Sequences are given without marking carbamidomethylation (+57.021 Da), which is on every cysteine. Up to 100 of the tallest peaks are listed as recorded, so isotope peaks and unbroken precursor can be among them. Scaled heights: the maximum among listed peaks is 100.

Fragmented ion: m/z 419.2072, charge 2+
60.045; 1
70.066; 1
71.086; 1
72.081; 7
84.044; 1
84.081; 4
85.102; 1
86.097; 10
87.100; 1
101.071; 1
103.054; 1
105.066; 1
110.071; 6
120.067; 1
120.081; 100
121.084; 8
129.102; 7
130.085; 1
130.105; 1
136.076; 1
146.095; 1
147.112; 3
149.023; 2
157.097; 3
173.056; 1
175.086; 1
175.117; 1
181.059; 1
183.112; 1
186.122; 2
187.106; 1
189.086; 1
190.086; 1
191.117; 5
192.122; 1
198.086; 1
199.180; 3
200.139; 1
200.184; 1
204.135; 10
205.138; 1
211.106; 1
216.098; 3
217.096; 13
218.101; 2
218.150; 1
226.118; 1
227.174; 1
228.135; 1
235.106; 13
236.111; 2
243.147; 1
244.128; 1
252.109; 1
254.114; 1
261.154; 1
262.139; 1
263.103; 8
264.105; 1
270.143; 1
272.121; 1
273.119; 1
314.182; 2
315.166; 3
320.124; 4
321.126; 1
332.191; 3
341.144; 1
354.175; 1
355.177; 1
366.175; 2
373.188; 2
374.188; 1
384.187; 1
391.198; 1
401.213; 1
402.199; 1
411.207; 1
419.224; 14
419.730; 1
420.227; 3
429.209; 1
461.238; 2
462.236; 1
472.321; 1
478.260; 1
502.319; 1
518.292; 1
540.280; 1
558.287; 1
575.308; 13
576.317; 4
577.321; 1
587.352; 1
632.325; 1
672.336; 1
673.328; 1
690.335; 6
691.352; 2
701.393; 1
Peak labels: 147.112 y1, 204.135 y2, 332.191 y3, 518.292 y5, 575.308 y6, 690.335 y7, 263.103 b2, 320.124 b3, 129.102 y1-18, 130.085 y1-17, 186.122 y2-18, 187.106 y2-17, 314.182 y3-18, 315.166 y3-17, 401.213 y4-18, 402.199 y4-17, 558.287 y6-17, 672.336 y7-18, 235.106 a2, 157.097 int. GV, 173.056 int. DG, 198.086 int. SQ-18, 216.098 int. SQ, 226.118 int. GVS-18, 244.128 int. GVS, 272.121 int. DGV, 273.119 int. SQG, 60.045 imm S, 72.081 imm V, 84.044 imm Q-17, 84.081 imm K-17, 101.071 imm Q, 120.081 imm F, 121.084 imm F isotope, 130.105 y1-18 isotope, 205.138 y2 isotope, 236.111 a2 isotope, 264.105 b2 isotope, 321.126 b3 isotope, 576.317 y6 isotope, 577.321 y6 2nd isotope
Best hit: FDGVSQGK (99%)
Mods: none | Cleavages seen: 6 of 7 | Protein: Hydroxymethylglutaryl-CoA synthase (ERG13, P54839) | Protein's organism: Saccharomyces cerevisiae | Measured neutral mass: 836.400 Da

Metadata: The biological source of the sample is Saccharomyces cerevisiae. Proteins were subjected to digestion with trypsin. Spectra were acquired by HCD fragmentation; the instrument was Q Exactive.